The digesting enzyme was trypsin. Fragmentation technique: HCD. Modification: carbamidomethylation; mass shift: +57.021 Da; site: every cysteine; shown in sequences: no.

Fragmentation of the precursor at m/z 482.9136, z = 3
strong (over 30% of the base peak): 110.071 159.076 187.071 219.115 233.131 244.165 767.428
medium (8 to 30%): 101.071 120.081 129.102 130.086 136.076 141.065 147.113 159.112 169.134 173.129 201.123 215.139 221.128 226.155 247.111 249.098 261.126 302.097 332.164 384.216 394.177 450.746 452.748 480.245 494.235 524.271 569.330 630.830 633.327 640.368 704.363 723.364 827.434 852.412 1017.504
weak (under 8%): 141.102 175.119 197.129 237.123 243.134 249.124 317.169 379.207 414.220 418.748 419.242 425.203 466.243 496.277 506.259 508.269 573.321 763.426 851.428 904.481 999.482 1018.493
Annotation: 159.076: a2 | 244.165: y2 | 767.428: y7 | 110.071: imm. H | 187.071: b2 | 129.102: y1-18 | 147.113: y1 | 524.271: int PPETV | 302.097: b3 | 226.155: y2-18 | 384.216: y7^2 | 494.235: int DLQH | 630.830: y11^2 | 101.071: imm. Q | 130.086: y1-17 | 452.748: y8^2 | 904.481: y8 | 573.321: y5 | 425.203: int PPET | 379.207: int LQH
Likeliest peptide: DADLQHPPETVPK (very high)
Modifications: none
Calculated monoisotopic mass: 1445.7151 Da
Precursor mass error: +2.7 ppm
Explained intensity: 47%
Bond coverage: 7 of 12
Precursor neutral mass: 1445.719 Da
Peptide ends: one end was not made by the enzyme